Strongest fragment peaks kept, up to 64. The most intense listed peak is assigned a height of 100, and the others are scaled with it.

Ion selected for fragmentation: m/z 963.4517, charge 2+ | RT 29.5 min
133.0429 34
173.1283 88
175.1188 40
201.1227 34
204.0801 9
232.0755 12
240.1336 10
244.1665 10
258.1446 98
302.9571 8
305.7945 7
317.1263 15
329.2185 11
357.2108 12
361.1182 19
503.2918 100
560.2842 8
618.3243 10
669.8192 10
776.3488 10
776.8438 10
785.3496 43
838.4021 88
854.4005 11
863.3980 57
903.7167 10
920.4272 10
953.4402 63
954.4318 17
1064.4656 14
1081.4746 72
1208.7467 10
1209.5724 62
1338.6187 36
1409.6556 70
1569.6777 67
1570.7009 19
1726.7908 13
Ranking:
1. SIGVC[Carbamidomethyl]AEKQDGYDSLQR: 0.99
Chemical formula: C79H128N24O30S; Monoisotopic mass: 1924.8949 Da; Explained intensity: 92%; Taxon: Homo sapiens; Neutral mass: 1924.889 Da; Order not shown by the fragments: S1-I2, G11-Y12, S14-Q16
Matched peaks:
133.0429 34 C(cam) immonium
173.1283 88 a(2)
175.1188 40 y(1)
201.1227 34 b(2)
204.0801 9 internal C[Carbamidomethyl]A-CO
232.0755 12 internal C[Carbamidomethyl]A
240.1336 10 b(3)-H2O
244.1665 10 ?
258.1446 98 b(3)
302.9571 8 ?
305.7945 7 ?
317.1263 15 internal GVC[Carbamidomethyl]
329.2185 11 a(4)
357.2108 12 b(4)
361.1182 19 internal C[Carbamidomethyl]AE
503.2918 100 y(4)
560.2842 8 ?
618.3243 10 y(5)
669.8192 10 y(11)²⁺
776.3488 10 y(13)-H2O²⁺
776.8438 10 y(13)-NH3²⁺
785.3496 43 y(13)²⁺
838.4021 88 y(7)
854.4005 11 y(15)-H2O²⁺
863.3980 57 y(15)²⁺
903.7167 10 ?
920.4272 10 ?
953.4402 63 y(8)
954.4318 17 p-H2O²⁺
1064.4656 14 y(9)-NH3
1081.4746 72 y(9)
1208.7467 10 ?
1209.5724 62 y(10)
1338.6187 36 y(11)
1409.6556 70 y(12)
1569.6777 67 y(13)
1570.7009 19 ?
1726.7908 13 ?

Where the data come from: Sample from Homo sapiens. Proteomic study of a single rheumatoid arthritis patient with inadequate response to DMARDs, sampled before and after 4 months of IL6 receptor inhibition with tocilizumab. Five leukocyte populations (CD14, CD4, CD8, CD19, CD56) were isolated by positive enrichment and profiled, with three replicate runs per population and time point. For these spectra the fragmentation method was HCD.